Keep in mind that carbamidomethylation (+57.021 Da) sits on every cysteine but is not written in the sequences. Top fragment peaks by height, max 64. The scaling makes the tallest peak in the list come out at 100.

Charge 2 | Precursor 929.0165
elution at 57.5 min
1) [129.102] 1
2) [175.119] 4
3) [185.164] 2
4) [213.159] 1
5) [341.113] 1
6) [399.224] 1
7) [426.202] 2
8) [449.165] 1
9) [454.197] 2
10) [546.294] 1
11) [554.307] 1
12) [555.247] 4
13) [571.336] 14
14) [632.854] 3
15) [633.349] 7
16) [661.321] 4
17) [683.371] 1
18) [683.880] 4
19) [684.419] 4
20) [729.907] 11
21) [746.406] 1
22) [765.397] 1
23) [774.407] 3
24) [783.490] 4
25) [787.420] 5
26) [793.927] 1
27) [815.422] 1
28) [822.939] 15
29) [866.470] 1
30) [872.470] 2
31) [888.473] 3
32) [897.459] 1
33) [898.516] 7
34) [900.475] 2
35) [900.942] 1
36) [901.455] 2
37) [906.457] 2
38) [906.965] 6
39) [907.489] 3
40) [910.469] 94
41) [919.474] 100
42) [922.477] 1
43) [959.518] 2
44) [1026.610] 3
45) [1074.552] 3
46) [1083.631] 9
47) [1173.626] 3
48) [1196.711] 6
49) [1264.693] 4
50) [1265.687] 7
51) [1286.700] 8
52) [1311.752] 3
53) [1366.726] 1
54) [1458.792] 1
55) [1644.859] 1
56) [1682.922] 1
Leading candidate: LVADFDLGKDVLPWLR 99%
Mods: none
Monoisotopic mass: 1856.0196 Da
Backbone bonds with an ion: 13 of 15
Measured neutral mass: 1856.018 Da
Order not shown by the fragments: P13-L15
Labelled peaks:
y1 175.12
a2 185.16
b2 213.16
b4 399.22
internal ADFD 449.17
b5 546.29
y4-NH3 554.31
y4 571.34
b6 661.32
b13-H2O++ 683.37
b13-NH3++ 683.88
y5 684.42
y12++ 729.91
a7 746.41
b7 774.41
y6 783.49
y13++ 787.42
y14++ 822.94
y15++ 872.47
y7 898.52
b9 959.52
y8 1026.61
b10 1074.55
y9 1083.63
b11 1173.63
y10 1196.71
b12 1286.70
y11 1311.75
b13-NH3 1366.73
y12 1458.79
y14 1644.86
b15 1682.92

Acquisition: Recorded for this sample: run type: standard. Fragmentation: HCD. These are synthetic peptides, not a digest.